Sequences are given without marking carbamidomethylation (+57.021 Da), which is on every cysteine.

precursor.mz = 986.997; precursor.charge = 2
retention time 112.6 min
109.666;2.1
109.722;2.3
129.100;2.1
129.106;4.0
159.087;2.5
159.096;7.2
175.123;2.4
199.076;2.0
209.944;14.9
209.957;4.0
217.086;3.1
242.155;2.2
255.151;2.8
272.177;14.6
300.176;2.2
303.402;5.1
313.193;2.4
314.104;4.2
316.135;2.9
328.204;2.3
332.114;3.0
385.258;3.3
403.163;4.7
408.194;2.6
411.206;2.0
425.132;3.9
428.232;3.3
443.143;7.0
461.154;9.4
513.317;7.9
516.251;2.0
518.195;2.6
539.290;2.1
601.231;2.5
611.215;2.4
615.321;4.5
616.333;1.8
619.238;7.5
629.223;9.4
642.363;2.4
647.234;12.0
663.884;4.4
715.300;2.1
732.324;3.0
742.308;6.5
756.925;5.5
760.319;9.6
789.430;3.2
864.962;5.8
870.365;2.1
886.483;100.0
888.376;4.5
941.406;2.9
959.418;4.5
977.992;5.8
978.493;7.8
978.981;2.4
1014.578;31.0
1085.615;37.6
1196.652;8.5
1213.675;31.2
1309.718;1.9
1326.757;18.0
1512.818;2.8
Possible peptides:
- EDSEWLQAKPFEQIPR, 0.99
PTMs: none | Explained intensity: 77% | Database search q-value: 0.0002 | From protein: Probable cytochrome P450 12a4, mitochondrial (Cyp12a4, Q9VE00) | Organism: Drosophila melanogaster | Residues the ladder does not order: E1-D2, I14-R16
Marked peaks: 332.114 (b3+) | 385.258 (y3+) | 403.163 (int. SEW) | 428.232 (int. WLQ) | 443.143 (b4-H2O+) | 461.154 (b4+) | 513.317 (y4+) | 516.251 (int. SEWL) | 518.195 (int. DSEW) | 615.321 (int. PFEQI) | 619.238 (a5+) | 629.223 (b5-H2O+) | 642.363 (y5+) | 647.234 (b5+) | 663.884 (y11++) | 732.324 (a6+) | 742.308 (b6-H2O+) | 756.925 (y12++) | 760.319 (b6+) | 789.430 (y6+) | 864.962 (y14++) | 870.365 (b7-H2O+) | 886.483 (y7+) | 888.376 (b7+) | 941.406 (b8-H2O+) | 959.418 (b8+) | 977.992 (p-H2O++) | 978.493 (p-NH3++) | 1014.578 (y8+) | 1085.615 (y9+) | 1196.652 (y10-NH3+) | 1213.675 (y10+) | 1326.757 (y11+)

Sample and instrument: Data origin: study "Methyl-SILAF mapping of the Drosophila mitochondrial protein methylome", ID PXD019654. Derived from Drosophila melanogaster. The digestion used trypsin. How were the ions fragmented? By HCD.